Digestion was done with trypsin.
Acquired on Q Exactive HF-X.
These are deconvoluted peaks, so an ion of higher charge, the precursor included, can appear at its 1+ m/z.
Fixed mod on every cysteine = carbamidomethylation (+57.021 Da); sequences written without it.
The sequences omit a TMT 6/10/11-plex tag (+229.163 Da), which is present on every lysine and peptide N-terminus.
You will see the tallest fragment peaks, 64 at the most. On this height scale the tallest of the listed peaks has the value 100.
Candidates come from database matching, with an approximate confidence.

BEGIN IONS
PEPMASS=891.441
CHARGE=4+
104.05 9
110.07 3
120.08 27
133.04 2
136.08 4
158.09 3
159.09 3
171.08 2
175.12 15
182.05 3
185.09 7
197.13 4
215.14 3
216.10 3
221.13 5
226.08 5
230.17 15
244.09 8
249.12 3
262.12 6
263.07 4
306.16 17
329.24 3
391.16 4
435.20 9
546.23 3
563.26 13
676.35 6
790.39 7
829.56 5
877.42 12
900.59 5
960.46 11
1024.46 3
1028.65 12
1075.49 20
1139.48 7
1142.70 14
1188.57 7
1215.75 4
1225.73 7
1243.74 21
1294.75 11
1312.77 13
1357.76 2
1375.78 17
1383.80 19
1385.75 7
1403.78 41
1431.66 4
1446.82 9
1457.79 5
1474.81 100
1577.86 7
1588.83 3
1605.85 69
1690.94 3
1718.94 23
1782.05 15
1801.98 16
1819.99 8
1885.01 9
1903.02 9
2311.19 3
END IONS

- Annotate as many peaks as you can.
  175.12 → y1
306.16 → y2
435.20 → y3
563.26 → y4
676.35 → y5
790.39 → y6
877.42 → y7
1024.46 → y8
1139.48 → y9
829.56 → b3
900.59 → b4
1028.65 → b5
1142.70 → b6
1243.74 → b7
1403.78 → b8
1474.81 → b9
1605.85 → b10
1718.94 → b11
1819.99 → b12
2311.19 → b16
158.09 → y1-NH3
546.23 → y4-NH3
960.46 → y8-CH4SO
1075.49 → y9-CH4SO
1188.57 → y10-CH4SO
1431.66 → y12-CH4SO
1225.73 → b7-H2O
1385.75 → b8-H2O
1457.79 → b9-NH3
1588.83 → b10-NH3
1801.98 → b12-H2O
1903.02 → b13-H2O
1215.75 → a7
1375.78 → a8
1446.82 → a9
1577.86 → a10
1690.94 → a11
197.13 → int(LT-H2O)
215.14 → int(LT)
216.10 → int(NT)
221.13 → int(TF-CO)
226.08 → int(NE-H2O)
244.09 → int(NE)
249.12 → int(TF)
262.12 → int(FN)
263.07 → int(DM[Oxidation])
391.16 → int(FNE)
104.05 → immonium M
120.08 → immonium F
133.04 → immonium C(cam)
230.17 → cleaved tag

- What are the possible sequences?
  LKEAQNTCAMLTTFNEIDM[Oxidation]SNIQEMR, 0.99

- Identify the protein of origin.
  Dihydrolipoyllysine-residue succinyltransferase component of 2-oxoglutarate dehydrogenase complex, mitochondrial (DLST, P36957), residues 238 to 263.